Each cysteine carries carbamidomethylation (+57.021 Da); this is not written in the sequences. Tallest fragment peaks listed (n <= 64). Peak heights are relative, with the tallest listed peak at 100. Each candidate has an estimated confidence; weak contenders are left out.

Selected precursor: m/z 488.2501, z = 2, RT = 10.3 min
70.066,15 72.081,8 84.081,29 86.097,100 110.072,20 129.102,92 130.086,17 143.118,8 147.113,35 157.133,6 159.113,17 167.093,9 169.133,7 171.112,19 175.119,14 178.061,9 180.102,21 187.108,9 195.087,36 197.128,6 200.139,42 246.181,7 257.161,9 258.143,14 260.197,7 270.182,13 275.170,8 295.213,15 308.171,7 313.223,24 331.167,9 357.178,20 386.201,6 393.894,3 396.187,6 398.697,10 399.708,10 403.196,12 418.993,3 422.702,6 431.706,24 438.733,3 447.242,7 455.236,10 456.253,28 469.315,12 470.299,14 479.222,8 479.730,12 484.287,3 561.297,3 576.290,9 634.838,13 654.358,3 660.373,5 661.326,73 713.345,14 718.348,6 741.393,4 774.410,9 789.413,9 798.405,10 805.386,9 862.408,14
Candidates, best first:
  LGSSM[Oxidation]HSIK - very strong
Formula: C40H70N12O14S | Monoisotopic mass: 974.4855 Da | Precursor error: +0.1 ppm | Cleavages seen: 6 of 8 | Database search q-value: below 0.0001 | Species: Nasonia vitripennis | Observed mass: 974.486 Da | Order not shown by the fragments: S4-M5, H6-S7
Labelled peaks: 84.081 [K-NH3 immonium], 86.097 [L/I immonium], 110.072 [H immonium], 129.102 [y1-H2O], 130.086 [y1-NH3], 143.118 [a2], 147.113 [y1], 171.112 [b2], 258.143 [b3], 260.197 [y2], 399.708 [y8-CH4SO²⁺], 403.196 [y7²⁺], 422.702 [y8-H2O²⁺], 431.706 [y8²⁺], 456.253 [precursor-CH4SO²⁺], 479.730 [precursor-NH3²⁺], 484.287 [y4], 654.358 [y6-CH4SO], 718.348 [y6], 798.405 [y8-CH4SO], 805.386 [y7], 862.408 [y8]

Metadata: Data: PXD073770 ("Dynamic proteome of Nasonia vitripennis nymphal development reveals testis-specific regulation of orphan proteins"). The sample under study is from Nasonia vitripennis. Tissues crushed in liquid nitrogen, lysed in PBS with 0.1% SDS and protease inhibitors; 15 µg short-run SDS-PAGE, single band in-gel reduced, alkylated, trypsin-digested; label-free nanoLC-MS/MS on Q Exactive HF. The protease used was trypsin. Spectrometer: Q Exactive HF.